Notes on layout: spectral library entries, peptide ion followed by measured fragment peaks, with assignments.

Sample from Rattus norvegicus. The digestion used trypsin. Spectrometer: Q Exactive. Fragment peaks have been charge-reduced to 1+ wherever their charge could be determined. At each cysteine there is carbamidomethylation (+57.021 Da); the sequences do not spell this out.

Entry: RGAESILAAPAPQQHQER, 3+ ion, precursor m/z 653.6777
136.075	14	?
141.101	9	int(AP-CO)
149.044	4	?
169.097	9	int(AP)
175.119	14	y1
178.051	5	?
210.025	5	?
226.118	9	int(PQ)
232.138	5	?
235.144	5	?
240.134	24	int(AAP)
258.144	6	?
285.156	5	?
304.158	5	y2
335.206	6	?
353.219	9	int(LAAP)
354.174	5	int(PQQ)
359.027	8	?
361.026	8	?
364.208	10	b7^2
371.229	5	?
404.687	7	y6-NH3^2
432.220	6	y3
444.207	6	?
460.255	5	?
490.189	4	?
501.243	6	b5
522.757	4	?
540.244	4	?
545.775	9	y9^2
552.254	4	y4-NH3
569.277	7	y4
579.265	4	?
588.814	7	?
614.323	38	b6
636.317	7	?
677.350	5	?
678.344	5	?
691.343	6	?
697.338	6	y5
727.408	24	b7
770.449	7	a8
798.447	19	b8
798.572	4	?
806.389	22	?
808.373	5	y6-NH3
825.395	7	y6
841.488	18	a9
852.828	4	?
866.377	4	?
869.484	35	b9
905.421	4	y7-NH3
917.432	7	?
922.445	100	y7
933.445	4	?
934.452	9	?
935.445	29	?
993.486	6	y8
1009.573	7	?
1021.490	7	?
1047.518	8	?
1048.535	23	?
1090.538	45	y9
1092.531	5	?
ID confidence: confident, 99%